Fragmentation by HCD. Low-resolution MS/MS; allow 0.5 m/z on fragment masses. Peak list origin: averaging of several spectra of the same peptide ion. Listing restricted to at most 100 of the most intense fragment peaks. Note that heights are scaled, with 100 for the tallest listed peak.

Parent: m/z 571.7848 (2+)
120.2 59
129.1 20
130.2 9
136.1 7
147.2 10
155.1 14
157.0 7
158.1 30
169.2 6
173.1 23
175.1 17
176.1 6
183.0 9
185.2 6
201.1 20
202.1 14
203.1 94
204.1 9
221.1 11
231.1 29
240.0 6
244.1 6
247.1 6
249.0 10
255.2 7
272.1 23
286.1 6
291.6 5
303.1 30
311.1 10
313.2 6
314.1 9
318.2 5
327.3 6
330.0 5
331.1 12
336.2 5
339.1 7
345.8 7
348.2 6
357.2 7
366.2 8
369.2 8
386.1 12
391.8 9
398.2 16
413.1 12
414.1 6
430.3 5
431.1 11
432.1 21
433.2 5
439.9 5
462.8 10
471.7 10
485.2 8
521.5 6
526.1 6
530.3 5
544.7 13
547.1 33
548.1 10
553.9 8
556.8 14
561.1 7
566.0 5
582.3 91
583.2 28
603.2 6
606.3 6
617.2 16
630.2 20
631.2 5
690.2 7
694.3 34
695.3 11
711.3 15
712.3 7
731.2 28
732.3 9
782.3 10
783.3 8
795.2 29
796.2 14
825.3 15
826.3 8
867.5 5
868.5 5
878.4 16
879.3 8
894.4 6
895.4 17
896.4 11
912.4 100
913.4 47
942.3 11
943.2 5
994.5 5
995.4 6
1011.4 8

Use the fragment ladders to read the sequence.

The precursor m/z of 571.7848 at charge 2+ translates to a neutral mass of 1141.555 Da.

y ions in order from the C-terminus, measured from water plus a proton (19.018):
y1 175.1: +156.1 = R
y2 272.1: +97.0 = P
y3 386.1: +114.0 = N
y4 485.2: +99.1 = V
y5 582.3: +97.1 = P
y6 711.3: +129.0 = E
y7 825.3: +114.0 = N
y8 912.4: +87.1 = S
y9 1011.4: +99.0 = V
Gap from the last y ion to MH+: 131.2 = M

b series read N-terminus first; origin at a proton (1.007):
b2 231.1: +230.1 = perhaps D + D, or E + T, or M + V (order unknown)
b3 318.2: +87.1 = S
b4 432.1: +113.9 = N
b5 561.1: +129.0 = E

Answer: the peptide is MVSNEPVNPR, with calculated mass 1141.555 Da.

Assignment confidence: 0.99
What each peak is:
175.1: y1+
272.1: y2+
386.1: y3+
485.2: y4+
582.3: y5+
291.6: y5++
711.3: y6+
825.3: y7+
912.4: y8+
1011.4: y9+
231.1: b2+
318.2: b3+
432.1: b4+
561.1: b5+
157.0: y1-H2O+
255.2: y2-NH3+
369.2: y3-NH3+
694.3: y6-NH3+
894.4: y8-H2O+
895.4: y8-NH3+
994.5: y9-NH3+
203.1: a2+
630.2: a6+
433.2: b4+ isotope
583.2: y5+ isotope
695.3: y6-NH3+ isotope
712.3: y6+ isotope
826.3: y7+ isotope
896.4: y8-NH3+ isotope
913.4: y8+ isotope